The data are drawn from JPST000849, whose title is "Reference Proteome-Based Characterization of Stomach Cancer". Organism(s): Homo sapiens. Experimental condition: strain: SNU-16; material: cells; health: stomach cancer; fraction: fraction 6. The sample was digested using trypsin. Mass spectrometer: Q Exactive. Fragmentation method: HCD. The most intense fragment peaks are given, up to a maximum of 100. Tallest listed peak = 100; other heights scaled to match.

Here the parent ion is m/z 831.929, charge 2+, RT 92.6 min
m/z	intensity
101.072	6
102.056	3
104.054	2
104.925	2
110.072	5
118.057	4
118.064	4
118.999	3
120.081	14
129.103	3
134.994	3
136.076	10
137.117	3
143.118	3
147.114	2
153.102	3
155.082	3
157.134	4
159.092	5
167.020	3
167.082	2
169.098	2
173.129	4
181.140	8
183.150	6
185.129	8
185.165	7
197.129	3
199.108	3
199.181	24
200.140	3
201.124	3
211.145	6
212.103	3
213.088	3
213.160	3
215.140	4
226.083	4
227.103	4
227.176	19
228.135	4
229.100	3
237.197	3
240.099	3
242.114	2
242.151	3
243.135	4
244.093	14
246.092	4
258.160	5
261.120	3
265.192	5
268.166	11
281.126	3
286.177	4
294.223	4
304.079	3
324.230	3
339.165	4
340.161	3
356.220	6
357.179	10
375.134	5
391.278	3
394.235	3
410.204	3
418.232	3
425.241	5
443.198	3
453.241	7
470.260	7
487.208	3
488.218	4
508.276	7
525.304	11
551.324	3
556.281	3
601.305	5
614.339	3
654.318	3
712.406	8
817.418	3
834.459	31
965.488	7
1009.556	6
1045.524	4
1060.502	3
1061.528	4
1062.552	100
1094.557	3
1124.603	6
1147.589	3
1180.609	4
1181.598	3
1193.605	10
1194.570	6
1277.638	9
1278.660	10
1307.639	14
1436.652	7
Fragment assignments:
y1 181.140
y2 294.223
y4 551.324
y6 834.459
y7 965.488
y8 1062.552
y9 1193.605
y10 1307.639
y10(2+) 654.318
y11 1436.652
b2 227.176
b3 356.220
b4 470.260
b5 601.305
y6-NH3 817.418
y8-NH3 1045.524
b4-NH3 453.241
a2 199.181
internal LE-CO 215.140
internal EN-H2O 226.083
internal MP 229.100
internal QI 242.151
internal LE 243.135
internal EN 244.093
internal NM 246.092
internal LEN-H2O 339.165
internal LEN 357.179
internal ENM 375.134
internal LENM 488.218
immonium Q 101.072
immonium E 102.056
immonium M 104.054
immonium W 159.092
Likeliest peptide: LLENMPMPWEQIR[Label:13C(6)]
Reliability: confident
Alternatives: nothing close
Modified residues: a heavy SILAC label on R13; Theoretical neutral mass: 1661.8365 Da; Bonds covered: 9 of 12; From protein: Pre-mRNA-processing-splicing factor 8 (PRPF8, Q6P2Q9); Location: 102-114; Organism: Homo sapiens